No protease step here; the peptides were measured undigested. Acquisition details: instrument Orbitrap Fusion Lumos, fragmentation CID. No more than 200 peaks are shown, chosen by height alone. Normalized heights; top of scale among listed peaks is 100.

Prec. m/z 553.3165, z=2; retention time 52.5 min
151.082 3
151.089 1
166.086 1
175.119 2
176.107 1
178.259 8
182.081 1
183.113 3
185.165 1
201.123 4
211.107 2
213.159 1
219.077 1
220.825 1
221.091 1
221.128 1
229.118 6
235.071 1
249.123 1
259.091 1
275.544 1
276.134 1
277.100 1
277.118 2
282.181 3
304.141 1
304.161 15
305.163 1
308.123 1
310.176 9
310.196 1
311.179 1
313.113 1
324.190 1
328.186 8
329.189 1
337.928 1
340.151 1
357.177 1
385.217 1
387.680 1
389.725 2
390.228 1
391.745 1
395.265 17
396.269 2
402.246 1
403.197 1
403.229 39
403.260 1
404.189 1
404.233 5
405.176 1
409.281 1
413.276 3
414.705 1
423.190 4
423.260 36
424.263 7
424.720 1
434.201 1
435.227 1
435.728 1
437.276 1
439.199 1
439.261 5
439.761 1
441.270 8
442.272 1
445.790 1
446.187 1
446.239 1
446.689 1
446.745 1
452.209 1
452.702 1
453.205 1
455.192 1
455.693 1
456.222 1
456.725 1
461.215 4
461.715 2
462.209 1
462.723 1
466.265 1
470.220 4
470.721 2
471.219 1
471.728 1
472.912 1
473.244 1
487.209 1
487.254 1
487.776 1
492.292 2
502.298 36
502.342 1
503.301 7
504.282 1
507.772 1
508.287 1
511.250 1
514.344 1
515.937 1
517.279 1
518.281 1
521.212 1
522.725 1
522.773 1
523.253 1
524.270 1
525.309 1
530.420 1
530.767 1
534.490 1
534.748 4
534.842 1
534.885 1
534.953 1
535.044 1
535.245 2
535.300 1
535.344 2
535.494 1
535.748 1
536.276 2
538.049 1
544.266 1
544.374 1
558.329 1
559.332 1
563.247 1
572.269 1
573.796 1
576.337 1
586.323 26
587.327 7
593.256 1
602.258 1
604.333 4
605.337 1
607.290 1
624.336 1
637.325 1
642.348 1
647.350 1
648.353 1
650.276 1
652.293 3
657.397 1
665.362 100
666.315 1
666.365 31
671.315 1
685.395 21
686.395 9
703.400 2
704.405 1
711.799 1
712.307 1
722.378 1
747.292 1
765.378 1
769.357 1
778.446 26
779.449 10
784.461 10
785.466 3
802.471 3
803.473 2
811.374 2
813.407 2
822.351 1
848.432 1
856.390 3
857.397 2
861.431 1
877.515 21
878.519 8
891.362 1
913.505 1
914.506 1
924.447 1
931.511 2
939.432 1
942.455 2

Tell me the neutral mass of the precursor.
Applying (m/z − 1.00728) × 2 yields 1104.618 Da.

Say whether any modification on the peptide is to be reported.
No, none.

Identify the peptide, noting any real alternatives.
EVVIYVVER 99%

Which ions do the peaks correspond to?
y_1 175.12
VI-CO internal 185.17
a_2 201.12
b_2-H2O 211.11
VI internal 213.16
b_2 229.12
y_2 304.16
y_2 isotope 305.16
b_3-H2O 310.18
b_3-H2O isotope 311.18
b_3 328.19
b_3 isotope 329.19
y_3-H2O 385.22
y_6++ 389.73
y_6++ isotope 390.23
y_3 403.23
y_3 isotope 404.23
a_4 413.28
b_4-H2O 423.26
b_4-H2O isotope 424.26
y_7++ 439.26
y_7++ isotope 439.76
b_4 441.27
b_4 isotope 442.27
y_4 502.30
y_4 isotope 503.30
a_5 576.34
b_5-H2O 586.32
b_5-H2O isotope 587.33
b_5 604.33
b_5 isotope 605.34
y_5-H2O 647.35
y_5-H2O isotope 648.35
y_5 665.36
y_5 isotope 666.37
b_6-H2O 685.40
b_6-H2O isotope 686.40
b_6 703.40
b_6 isotope 704.41
y_6 778.45
y_6 isotope 779.45
b_7-H2O 784.46
b_7-H2O isotope 785.47
b_7 802.47
b_7 isotope 803.47
y_7 877.52
y_7 isotope 878.52
b_8-H2O 913.51
b_8-H2O isotope 914.51
b_8 931.51

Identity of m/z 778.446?
Peak at m/z 778.446, assigned y_6: the last 6 residues (IYVVER), charge 1+.

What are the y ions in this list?
y1, y2, y3, y4, y5, y6 and y7.

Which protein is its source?
Nucleoporin p54 (NUP54, Q7Z3B4), residues 239 to 247.